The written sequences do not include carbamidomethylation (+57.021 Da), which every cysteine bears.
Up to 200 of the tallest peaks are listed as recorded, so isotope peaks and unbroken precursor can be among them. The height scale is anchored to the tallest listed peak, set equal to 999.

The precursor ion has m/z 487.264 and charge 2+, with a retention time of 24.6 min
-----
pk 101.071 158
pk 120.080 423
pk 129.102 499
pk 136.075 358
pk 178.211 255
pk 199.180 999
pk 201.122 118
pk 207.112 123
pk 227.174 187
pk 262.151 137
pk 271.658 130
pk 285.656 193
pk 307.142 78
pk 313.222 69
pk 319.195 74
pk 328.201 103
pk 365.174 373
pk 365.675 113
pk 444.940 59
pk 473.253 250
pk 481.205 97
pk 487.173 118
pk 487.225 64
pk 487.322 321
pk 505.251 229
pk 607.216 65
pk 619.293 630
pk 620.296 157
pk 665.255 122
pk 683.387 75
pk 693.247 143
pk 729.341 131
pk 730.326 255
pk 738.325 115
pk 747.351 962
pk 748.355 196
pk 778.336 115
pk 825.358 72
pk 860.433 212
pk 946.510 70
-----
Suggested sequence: ILQNGWSR - very high
Taxon: Mycolicibacterium smegmatis
Precursor neutral mass: 972.513 Da
Interpreted peaks: 199.18 [a2] | 747.35 [y6] | 619.29 [y5] | 365.17 [y6-H2O^2] | 730.33 [y6-NH3] | 505.25 [y4] | 860.43 [y7] | 748.36 [y6 isotope] | 227.17 [b2] | 101.07 [imm. Q] | 620.30 [y5 isotope] | 262.15 [y2] | 729.34 [y6-H2O] | 365.68 [y6-H2O^2 isotope]

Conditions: In terms of species, the sample is from Mycolicibacterium smegmatis. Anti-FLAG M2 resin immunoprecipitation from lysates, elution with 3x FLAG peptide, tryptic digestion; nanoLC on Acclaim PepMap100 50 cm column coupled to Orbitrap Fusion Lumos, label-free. Proteolysis was carried out with trypsin. Acquired on Orbitrap Fusion Lumos with HCD.